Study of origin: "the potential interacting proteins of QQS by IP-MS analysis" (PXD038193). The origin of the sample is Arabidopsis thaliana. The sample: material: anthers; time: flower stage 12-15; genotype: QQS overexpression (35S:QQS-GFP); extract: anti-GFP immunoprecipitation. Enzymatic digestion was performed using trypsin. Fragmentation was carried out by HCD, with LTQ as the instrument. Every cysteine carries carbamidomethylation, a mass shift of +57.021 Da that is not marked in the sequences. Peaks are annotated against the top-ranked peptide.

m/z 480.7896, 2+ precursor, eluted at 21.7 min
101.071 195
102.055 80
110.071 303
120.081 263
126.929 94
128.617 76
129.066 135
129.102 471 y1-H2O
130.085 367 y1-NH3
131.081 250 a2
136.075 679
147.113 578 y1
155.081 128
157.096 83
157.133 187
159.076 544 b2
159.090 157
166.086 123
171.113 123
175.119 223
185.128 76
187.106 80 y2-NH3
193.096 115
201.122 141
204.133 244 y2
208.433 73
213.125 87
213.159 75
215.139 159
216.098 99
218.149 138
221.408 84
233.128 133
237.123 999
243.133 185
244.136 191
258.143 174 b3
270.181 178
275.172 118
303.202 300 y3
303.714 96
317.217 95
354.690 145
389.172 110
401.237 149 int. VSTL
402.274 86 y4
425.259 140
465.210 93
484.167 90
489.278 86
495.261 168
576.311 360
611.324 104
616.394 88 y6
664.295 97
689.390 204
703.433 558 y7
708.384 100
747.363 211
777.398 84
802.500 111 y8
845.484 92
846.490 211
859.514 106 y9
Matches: {"TGVSTLVVGK": "high, 99%"}
Formula: C42H77N11O14; Calculated mass: 959.5651 Da; Explained intensity: 33%; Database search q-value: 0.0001; Neutral mass: 959.565 Da
Likely interfering peptide: IGVISGVGTR (2+, m/z 479.79): b2 (171.113), y1 (175.119), b3 (270.181), y5 (489.278), y6 (576.311), y7 (689.390), y9 (845.484)